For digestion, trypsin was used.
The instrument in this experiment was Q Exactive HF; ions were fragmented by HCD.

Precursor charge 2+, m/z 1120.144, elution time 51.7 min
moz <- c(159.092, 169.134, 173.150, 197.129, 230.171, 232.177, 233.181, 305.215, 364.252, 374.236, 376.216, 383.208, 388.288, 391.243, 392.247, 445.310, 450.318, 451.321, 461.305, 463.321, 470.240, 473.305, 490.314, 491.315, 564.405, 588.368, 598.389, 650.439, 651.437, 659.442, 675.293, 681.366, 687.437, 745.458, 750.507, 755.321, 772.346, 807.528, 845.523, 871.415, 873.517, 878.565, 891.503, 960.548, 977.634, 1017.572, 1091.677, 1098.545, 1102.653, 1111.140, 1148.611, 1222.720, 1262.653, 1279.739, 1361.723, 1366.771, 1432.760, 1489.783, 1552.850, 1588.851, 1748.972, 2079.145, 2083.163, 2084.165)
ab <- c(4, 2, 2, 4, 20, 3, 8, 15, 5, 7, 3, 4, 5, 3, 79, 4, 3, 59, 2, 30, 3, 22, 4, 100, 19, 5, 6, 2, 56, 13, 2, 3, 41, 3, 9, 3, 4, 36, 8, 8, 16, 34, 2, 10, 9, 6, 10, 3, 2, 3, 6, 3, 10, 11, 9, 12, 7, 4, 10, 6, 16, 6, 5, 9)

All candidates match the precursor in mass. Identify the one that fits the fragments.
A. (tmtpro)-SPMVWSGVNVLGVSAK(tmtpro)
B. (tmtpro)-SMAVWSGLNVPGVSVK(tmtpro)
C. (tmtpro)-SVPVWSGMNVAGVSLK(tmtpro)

Choose C, (tmtpro)-SVPVWSGMNVAGVSLK(tmtpro). The matched b and y ions number 8 for A, 2 for B and 26 for C.

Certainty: 99%
Interpreted peaks: 159.092 -> Imm-W, 169.134 -> internal VP-CO, 197.129 -> internal VP, 305.215 -> whole tag, 364.252 -> a1, 383.208 -> internal PVW, 392.247 -> b1, 451.321 -> y1, 463.321 -> a2, 470.240 -> internal PVWS, 473.305 -> b2-H2O, 491.315 -> b2, 564.405 -> y2, 588.368 -> b3, 651.437 -> y3, 659.442 -> a4, 687.437 -> b4, 750.507 -> y4, 807.528 -> y5, 845.523 -> a5, 873.517 -> b5, 878.565 -> y6, 960.548 -> b6, 977.634 -> y7, 1017.572 -> b7, 1091.677 -> y8, 1111.140 -> p-H2O²⁺, 1148.611 -> b8, 1222.720 -> y9, 1262.653 -> b9, 1279.739 -> y10, 1361.723 -> b10, 1366.771 -> y11, 1432.760 -> b11, 1489.783 -> b12, 1552.850 -> y12, 1588.851 -> b13, 1748.972 -> y14